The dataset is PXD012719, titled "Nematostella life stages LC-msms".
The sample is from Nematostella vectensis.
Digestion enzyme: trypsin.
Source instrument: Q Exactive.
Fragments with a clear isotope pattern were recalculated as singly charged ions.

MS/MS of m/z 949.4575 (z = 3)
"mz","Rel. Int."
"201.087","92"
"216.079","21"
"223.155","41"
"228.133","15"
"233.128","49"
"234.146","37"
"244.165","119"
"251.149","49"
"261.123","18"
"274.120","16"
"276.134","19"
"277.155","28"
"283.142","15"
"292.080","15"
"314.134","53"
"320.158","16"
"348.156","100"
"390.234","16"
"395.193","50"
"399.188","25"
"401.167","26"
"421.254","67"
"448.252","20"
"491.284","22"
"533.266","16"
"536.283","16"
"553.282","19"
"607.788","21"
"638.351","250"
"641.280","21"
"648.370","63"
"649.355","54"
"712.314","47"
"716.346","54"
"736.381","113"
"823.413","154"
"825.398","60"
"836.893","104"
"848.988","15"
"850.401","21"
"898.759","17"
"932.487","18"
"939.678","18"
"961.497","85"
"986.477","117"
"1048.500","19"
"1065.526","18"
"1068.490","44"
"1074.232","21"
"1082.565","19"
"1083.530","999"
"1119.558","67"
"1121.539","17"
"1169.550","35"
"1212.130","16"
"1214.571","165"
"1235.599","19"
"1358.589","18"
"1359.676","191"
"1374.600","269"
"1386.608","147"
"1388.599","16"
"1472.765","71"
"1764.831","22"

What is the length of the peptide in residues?
Number of residues: 27.

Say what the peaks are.
201.087 is internal EA | 233.128 is internal PY-CO | 234.146 is y2 | 261.123 is internal PY | 274.120 is internal IC[Carbamidomethyl] | 292.080 is internal C[Carbamidomethyl]M | 314.134 is internal PTD | 320.158 is internal GVY | 348.156 is internal YSP | 390.234 is y4 | 399.188 is internal PTEA | 401.167 is internal SPTD | 448.252 is internal KGVY | 491.284 is y5 | 533.266 is y11-H2O++ | 607.788 is y12++ | 641.280 is internal PTDPTE | 648.370 is b6 | 649.355 is y7 | 736.381 is y8 | 823.413 is y9 | 961.497 is b9 | 986.477 is y10 | 1065.526 is y11-H2O | 1083.530 is y11 | 1214.571 is y12 | 1359.676 is b13 | 1374.600 is y13 | 1472.765 is b14

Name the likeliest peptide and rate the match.
LKGVYSPTDPTEAIC[Carbamidomethyl]MPYSSGTTGVSK (almost certain, 99%)